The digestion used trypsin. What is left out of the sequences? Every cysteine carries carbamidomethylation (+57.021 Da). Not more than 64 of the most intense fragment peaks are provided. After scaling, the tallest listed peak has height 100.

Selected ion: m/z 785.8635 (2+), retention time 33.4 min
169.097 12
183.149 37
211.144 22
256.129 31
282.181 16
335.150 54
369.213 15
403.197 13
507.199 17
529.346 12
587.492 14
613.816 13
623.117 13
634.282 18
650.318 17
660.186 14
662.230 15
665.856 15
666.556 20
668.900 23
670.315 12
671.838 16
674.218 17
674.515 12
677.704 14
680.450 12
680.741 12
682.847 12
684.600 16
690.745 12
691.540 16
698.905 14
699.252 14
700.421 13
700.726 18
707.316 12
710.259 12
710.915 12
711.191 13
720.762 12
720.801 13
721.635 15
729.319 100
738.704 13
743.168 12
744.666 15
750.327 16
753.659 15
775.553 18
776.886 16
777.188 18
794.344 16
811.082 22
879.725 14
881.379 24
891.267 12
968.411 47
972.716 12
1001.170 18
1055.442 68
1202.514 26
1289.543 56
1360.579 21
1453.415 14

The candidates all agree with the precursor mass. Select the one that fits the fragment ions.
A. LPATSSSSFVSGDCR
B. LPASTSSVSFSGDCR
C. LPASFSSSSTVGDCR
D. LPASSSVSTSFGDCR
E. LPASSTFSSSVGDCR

The answer is C. Matched ions (b and y): 7 for A, 9 for B, 14 for C, 9 for D and 9 for E.

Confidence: 0.99
Marked peaks: 729.319 y14++, 1055.442 y10, 1289.543 y12, 335.150 y2, 968.411 y9, 183.149 a2, 256.129 PAS internal, 1202.514 y11, 881.379 y8, 211.144 b2, 1360.579 y13, 507.199 y4, 794.344 y7, 282.181 b3, 369.213 b4, 720.801 y14-NH3++, 403.197 PASF internal, 169.097 PA internal, 707.316 y6